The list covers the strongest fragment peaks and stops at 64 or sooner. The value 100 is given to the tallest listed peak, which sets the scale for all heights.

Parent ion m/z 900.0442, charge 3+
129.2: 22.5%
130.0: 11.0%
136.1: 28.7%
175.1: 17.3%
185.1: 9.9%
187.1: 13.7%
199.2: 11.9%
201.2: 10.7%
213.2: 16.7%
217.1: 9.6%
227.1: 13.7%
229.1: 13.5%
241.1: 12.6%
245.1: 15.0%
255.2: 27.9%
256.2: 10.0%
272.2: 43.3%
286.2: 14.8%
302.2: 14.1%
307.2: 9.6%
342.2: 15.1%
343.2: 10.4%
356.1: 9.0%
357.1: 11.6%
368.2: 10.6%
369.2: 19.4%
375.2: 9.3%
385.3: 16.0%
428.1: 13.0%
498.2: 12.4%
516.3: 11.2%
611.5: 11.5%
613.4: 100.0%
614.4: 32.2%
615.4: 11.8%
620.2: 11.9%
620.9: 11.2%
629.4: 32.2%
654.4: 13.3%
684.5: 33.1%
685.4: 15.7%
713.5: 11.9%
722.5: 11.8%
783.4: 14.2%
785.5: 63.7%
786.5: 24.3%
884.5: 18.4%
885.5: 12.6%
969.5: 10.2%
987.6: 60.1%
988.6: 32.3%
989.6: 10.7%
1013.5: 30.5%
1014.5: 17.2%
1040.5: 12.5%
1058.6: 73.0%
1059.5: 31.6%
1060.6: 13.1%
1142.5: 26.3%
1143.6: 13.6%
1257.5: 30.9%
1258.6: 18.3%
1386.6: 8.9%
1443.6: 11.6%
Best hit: [Acetyl]-S[Phospho]EQERETEEDEGVASDTAPMLPR
How sure: secure, 99%
Elemental formula: C105H169N30O49PS | Error: -0.2 ppm | Intensity explained: 69% | Backbone bonds with an ion: 9 of 22 | From protein: Transmembrane protein 278 (Tmem278, Q3TYP4) | Organism: Mus musculus | Order not shown by the fragments: S1-V13, S15-D16
Peak annotations:
y5: 613.4
y10: 1058.6
y7: 785.5
y9: 987.6
y2: 272.2
y6: 684.5
y9 13C: 988.6
y5 13C: 614.4
b10-H3PO4++: 629.4
y10 13C: 1059.5
b10-H3PO4: 1257.5
b8-H3PO4: 1013.5
b9-H3PO4: 1142.5
y7 13C: 786.5
b3-H3PO4: 369.2
b7-H3PO4: 884.5
b10-H3PO4 13C: 1258.6
y1: 175.1
b8-H3PO4 13C: 1014.5
y3: 385.3
y6 13C: 685.4
b6-H3PO4: 783.4
b9-H3PO4 13C: 1143.6
b5-H3PO4: 654.4
b2-H3PO4: 241.1
b7-H3PO4 13C: 885.5
y10-H2O: 1040.5
b4-H3PO4: 498.2
b12-H3PO4++: 722.5
b12-H3PO4: 1443.6
y4: 516.3
y9-H2O: 969.5
y5++: 307.2
b11-H3PO4: 1386.6

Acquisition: Derived from Mus musculus. Note that the instrument was Orbitrap Fusion Lumos. The fragment scans are low resolution (about ±0.5 m/z).